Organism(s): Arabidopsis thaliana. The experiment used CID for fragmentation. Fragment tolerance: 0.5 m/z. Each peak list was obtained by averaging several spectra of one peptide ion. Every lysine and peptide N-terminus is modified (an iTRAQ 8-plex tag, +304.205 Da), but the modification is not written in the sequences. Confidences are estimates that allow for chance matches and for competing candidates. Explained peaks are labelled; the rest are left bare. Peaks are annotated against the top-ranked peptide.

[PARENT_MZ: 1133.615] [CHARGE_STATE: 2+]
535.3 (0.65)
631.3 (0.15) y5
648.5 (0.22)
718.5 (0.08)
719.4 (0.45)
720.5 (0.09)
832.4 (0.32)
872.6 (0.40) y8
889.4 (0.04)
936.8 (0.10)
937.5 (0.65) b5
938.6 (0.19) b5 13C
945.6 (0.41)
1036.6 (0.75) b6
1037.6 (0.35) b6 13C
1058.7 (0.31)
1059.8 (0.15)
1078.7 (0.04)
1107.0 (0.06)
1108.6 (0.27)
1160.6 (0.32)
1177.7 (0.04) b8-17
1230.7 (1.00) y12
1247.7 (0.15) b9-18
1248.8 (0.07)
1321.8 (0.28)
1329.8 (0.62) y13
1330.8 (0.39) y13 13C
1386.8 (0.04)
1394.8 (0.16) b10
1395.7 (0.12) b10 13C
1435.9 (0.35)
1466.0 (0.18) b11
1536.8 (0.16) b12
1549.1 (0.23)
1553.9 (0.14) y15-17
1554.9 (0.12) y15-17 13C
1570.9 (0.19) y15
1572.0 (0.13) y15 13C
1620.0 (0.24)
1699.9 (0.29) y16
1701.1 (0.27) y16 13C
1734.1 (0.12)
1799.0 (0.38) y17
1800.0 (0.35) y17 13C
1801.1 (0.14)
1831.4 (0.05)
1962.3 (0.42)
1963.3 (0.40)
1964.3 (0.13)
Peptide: YVEQLVASAEAAVEEVVR (confidence 0.99)
PTMs: only the fixed ones; Bonds covered: 9 of 17; Protein match: Probable glutamyl endopeptidase, chloroplastic (GEP, Q8VZF3); Species: Arabidopsis thaliana